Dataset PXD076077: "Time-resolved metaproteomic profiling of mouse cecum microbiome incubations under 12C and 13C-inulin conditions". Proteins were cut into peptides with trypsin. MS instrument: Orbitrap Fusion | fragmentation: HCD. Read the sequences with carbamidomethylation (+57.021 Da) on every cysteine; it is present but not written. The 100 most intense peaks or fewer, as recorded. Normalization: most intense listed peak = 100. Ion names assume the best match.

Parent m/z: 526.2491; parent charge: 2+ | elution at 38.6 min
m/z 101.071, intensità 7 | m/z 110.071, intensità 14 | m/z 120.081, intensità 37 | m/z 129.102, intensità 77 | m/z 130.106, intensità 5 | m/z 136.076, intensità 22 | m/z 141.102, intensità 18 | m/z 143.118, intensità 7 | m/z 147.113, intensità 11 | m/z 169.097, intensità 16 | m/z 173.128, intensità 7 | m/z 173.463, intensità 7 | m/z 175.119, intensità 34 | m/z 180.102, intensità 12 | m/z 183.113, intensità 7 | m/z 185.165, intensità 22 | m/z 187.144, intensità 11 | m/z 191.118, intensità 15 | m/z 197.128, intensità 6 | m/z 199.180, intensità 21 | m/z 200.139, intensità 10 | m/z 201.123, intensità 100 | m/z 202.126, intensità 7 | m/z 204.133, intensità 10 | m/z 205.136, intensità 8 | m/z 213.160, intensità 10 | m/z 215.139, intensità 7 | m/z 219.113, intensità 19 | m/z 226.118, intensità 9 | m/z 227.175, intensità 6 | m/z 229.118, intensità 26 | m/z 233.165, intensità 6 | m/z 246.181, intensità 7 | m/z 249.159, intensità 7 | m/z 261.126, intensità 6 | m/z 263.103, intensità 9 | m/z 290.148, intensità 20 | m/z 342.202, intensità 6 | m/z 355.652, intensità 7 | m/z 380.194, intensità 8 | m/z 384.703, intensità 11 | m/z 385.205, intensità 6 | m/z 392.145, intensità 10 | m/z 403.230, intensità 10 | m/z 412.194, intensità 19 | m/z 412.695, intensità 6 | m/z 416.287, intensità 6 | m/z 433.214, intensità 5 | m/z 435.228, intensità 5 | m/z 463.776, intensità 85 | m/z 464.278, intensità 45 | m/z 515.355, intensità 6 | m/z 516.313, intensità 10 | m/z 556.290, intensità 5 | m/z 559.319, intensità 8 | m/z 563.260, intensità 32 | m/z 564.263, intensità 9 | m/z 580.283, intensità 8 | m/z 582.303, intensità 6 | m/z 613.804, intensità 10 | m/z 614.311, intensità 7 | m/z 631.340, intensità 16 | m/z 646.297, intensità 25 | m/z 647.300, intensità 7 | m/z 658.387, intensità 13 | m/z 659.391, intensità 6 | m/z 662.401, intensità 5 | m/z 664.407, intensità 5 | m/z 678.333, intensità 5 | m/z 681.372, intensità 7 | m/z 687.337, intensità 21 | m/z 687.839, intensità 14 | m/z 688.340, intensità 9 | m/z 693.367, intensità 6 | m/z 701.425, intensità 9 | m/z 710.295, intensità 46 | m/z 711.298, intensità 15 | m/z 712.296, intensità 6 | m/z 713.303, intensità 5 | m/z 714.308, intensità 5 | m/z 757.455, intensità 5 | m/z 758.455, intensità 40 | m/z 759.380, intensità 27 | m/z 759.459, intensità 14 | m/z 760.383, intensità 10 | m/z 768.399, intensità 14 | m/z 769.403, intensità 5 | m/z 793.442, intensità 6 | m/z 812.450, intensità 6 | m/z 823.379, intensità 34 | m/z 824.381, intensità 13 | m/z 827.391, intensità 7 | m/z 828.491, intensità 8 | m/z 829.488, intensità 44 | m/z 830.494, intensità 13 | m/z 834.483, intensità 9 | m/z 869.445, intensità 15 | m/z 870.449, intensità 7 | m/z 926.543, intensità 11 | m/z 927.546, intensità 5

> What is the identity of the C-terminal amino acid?
Arginine [R].

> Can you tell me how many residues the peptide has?
Number of residues: 8.

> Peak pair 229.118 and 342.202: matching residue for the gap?
The peaks are 113.084 apart, matching leucine or isoleucine (L/I) with residue mass 113.084.

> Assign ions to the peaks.
175.119 y1, 290.148 y2, 403.230 y3, 563.260 y4, 710.295 y5, 355.652 y5(2+), 823.379 y6, 412.194 y6(2+), 229.118 b2, 342.202 b3, 646.297 y5-CH4SO, 759.380 y6-CH4SO, 380.194 y6-CH4SO(2+), 201.123 a2, 202.126 a2 iso1, 412.695 y6(2+) iso1, 564.263 y4 iso1, 647.300 y5-CH4SO iso1, 711.298 y5 iso1, 712.296 y5 iso2, 713.303 y5 iso3, 760.383 y6-CH4SO iso1, 824.381 y6 iso1

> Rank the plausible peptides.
{"DIIM(ox)CLDR": "confident"}

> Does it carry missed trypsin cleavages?
No.

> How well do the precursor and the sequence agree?
From the calculated m/z, 526.2492, an error of -0.1 ppm follows.

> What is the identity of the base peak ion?
What appears at m/z 201.123 is a2, namely the first 2 residues (DI), charge 1+, minus CO.

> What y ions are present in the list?
y1, y2, y3, y4, y5 and y6.